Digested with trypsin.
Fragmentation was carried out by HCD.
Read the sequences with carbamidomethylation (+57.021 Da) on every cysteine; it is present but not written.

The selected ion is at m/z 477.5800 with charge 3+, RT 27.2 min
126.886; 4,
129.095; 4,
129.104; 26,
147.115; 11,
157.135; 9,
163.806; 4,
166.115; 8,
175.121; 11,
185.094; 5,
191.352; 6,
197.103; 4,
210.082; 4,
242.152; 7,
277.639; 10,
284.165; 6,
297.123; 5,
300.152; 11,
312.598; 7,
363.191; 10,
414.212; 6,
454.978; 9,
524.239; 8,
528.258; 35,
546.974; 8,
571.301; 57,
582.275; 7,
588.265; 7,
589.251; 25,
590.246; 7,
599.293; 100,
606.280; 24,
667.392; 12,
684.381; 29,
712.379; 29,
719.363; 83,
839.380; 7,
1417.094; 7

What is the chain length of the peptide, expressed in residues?
13 residues.

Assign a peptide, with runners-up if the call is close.
GRAENALLQDSEK, probability 0.90

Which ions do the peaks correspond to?
| m/z | ion |
|---|---|
| 147.115 | y1 |
| 363.191 | y3 |
| 606.280 | y5 |
| 719.363 | y6 |
| 414.212 | b4 |
| 528.258 | b5 |
| 599.293 | b6 |
| 300.152 | b6^2+ |
| 712.379 | b7 |
| 129.104 | y1-18 |
| 588.265 | y5-18 |
| 589.251 | y5-17 |
| 197.103 | b2-17 |
| 582.275 | b6-17 |
| 571.301 | a6 |
| 684.381 | a7 |
| 242.152 | internal LQ |